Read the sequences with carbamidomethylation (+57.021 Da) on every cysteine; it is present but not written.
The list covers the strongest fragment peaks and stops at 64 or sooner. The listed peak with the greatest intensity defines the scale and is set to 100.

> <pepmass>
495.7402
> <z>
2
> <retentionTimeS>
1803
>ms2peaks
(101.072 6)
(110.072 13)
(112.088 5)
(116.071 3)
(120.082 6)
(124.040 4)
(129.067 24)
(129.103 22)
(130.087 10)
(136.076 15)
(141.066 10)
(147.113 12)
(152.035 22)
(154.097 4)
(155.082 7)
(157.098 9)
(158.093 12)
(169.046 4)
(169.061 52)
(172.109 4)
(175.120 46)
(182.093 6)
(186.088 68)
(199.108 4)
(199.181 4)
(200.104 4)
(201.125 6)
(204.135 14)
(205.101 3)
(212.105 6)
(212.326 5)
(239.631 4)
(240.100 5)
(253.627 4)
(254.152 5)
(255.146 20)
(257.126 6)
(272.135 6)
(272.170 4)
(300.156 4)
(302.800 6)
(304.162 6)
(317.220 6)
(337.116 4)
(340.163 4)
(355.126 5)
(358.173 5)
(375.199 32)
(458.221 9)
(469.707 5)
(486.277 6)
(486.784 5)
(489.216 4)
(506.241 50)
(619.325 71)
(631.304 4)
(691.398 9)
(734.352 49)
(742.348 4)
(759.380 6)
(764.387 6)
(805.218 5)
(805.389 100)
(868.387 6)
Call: GQADLMAER (confidence 0.99)
Mods: none
Chemical formula: C39H67N13O15S
Monoisotopic mass: 989.4600 Da
Precursor error: +5.9 ppm
Intensity explained: 63%
Backbone bonds with an ion: 7 of 8
What each peak is: 175.120 y1 +R | 304.162 y2 +E | 375.199 y3 +A | 506.241 y4 +M | 253.627 y4^2+ | 619.325 y5 +L | 734.352 y6 +D | 805.389 y7 +A | 186.088 b2 +GQ | 257.126 b3 +A | 358.173 y3-17 | 489.216 y4-17 | 458.221 y8-18^2+ | 169.061 b2-17 | 240.100 b3-17 | 355.126 b4-17 | 158.093 a2 | 172.109 QA-28 internal | 200.104 QA internal | 300.156 ADL internal | 101.072 imm Q | 112.088 imm R-17

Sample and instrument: The study's record names Mus musculus and Rattus norvegicus. Proteolytic enzyme: trypsin. The peptide ions were fragmented by HCD.